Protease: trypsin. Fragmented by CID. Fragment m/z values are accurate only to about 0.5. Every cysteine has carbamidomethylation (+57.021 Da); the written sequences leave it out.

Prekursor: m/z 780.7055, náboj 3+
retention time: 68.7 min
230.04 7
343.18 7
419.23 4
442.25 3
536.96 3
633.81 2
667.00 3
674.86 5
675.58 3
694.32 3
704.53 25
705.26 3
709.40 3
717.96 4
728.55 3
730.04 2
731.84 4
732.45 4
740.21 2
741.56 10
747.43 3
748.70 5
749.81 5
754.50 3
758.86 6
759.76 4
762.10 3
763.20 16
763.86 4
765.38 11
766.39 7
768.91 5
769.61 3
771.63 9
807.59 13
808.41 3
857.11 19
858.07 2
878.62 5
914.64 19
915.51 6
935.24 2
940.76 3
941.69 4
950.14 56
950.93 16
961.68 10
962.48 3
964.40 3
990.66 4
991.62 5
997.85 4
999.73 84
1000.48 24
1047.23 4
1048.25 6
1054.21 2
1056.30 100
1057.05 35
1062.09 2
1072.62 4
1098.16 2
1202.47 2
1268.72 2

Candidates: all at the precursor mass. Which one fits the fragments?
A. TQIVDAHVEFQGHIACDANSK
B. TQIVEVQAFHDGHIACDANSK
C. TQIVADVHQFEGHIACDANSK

C.

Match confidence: 98%
Peak labels: 230.04 -> b(2); 343.18 -> b(3); 419.23 -> y(4); 442.25 -> b(4); 536.96 -> y(10)^2; 674.86 -> y(12)^2; 694.32 -> y(6); 704.53 -> y(19)^3; 709.40 -> b(7)-H2O; 731.84 -> b(13)^2; 765.38 -> y(7); 766.39 -> y(7) M+1; 807.59 -> y(14)^2; 857.11 -> y(15)^2; 878.62 -> y(8); 914.64 -> y(16)^2; 950.14 -> y(17)^2; 961.68 -> b(17)^2; 999.73 -> y(18)^2; 1054.21 -> b(19)^2; 1056.30 -> y(19)^2; 1072.62 -> y(10); 1268.72 -> b(11)